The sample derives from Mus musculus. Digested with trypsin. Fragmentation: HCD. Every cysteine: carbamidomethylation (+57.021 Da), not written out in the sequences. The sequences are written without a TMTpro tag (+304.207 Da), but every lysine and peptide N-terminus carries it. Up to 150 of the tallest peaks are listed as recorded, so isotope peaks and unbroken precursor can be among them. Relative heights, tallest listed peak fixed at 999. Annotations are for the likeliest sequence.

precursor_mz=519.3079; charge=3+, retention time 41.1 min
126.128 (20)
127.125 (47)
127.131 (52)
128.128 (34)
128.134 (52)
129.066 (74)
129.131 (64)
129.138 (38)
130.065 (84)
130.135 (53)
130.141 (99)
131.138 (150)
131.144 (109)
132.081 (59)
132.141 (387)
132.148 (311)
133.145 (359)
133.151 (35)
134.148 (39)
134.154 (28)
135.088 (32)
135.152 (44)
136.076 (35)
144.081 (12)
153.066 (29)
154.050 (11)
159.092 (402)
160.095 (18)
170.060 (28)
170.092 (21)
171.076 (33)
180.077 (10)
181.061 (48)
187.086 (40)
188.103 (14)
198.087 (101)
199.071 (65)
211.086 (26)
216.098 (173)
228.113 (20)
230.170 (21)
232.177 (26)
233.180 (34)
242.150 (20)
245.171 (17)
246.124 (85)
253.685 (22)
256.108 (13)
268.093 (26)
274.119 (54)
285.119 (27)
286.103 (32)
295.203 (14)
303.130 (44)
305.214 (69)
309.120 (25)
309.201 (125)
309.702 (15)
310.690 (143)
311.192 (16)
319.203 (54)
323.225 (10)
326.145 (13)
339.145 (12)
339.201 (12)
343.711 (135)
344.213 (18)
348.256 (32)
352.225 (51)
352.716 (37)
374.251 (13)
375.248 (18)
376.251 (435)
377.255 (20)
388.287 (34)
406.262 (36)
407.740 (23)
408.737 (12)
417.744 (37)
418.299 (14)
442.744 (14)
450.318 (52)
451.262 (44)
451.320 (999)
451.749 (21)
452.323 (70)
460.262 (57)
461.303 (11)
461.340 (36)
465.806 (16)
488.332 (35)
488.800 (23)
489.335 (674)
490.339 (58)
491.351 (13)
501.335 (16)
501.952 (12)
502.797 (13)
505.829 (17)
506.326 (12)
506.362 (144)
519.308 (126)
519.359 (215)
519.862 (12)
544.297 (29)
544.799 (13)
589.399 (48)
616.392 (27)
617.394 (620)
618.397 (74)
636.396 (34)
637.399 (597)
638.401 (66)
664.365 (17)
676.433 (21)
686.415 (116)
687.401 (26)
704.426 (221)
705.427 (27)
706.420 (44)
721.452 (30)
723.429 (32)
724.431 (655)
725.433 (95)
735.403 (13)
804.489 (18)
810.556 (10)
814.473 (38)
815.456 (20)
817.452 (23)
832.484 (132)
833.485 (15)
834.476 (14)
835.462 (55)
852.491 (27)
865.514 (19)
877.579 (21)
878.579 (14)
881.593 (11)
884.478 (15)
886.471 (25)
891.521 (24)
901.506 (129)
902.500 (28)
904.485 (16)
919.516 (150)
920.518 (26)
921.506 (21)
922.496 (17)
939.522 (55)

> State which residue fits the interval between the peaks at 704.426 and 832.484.
Between the peaks lies a gap of 128.058, matching glutamine (Q), for which the residue mass is 128.059.

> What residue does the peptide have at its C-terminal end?
Lysine, i.e. K.

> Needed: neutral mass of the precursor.
In daltons, 1554.902, from (m/z − 1.00728) × 3.

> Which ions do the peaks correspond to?
451.320 y1 +K, 637.399 y2 +W, 319.203 y2^2+, 724.431 y3 +S, 852.491 y4 +Q, 939.522 y5 +S, 376.251 b1 +A, 489.335 b2 +L, 617.394 b3 +Q, 704.426 b4 +S, 832.484 b5 +Q, 919.516 b6 +S, 310.690 y2-NH3^2+, 706.420 y3-H2O, 834.476 y4-H2O, 835.462 y4-NH3, 417.744 y4-H2O^2+, 921.506 y5-H2O, 922.496 y5-NH3, 686.415 b4-H2O, 687.401 b4-NH3, 814.473 b5-H2O, 815.456 b5-NH3, 901.506 b6-H2O, 348.256 a1, 461.340 a2, 589.399 a3, 676.433 a4, 804.489 a5, 891.521 a6, 519.308 parent^3+, 188.103 int QS-CO, 198.087 int QS-H2O, 216.098 int QS, 242.150 int LQ, 246.124 int SW-CO, 256.108 int SW-H2O, 274.119 int SW, 285.119 int SQS-H2O, 303.130 int SQS, 159.092 Imm-W, 305.214 intact tag, 126.128 reporter, 127.125 reporter, 127.131 reporter, 128.128 reporter, 128.134 reporter, 129.131 reporter, 129.138 reporter, 130.135 reporter, 130.141 reporter, 131.138 reporter, 131.144 reporter, 132.141 reporter, 132.148 reporter, 133.145 reporter, 133.151 reporter, 134.148 reporter, 134.154 reporter, 135.152 reporter, 160.095 Imm-W isotope, 311.192 y2-NH3^2+ isotope, 377.255 b1 isotope, 452.323 y1 isotope, 490.339 b2 isotope, 618.397 b3 isotope, 638.401 y2 isotope, 705.427 b4 isotope, 725.433 y3 isotope, 833.485 b5 isotope, 920.518 b6 isotope

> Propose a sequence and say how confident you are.
ALQSQSWK - 0.99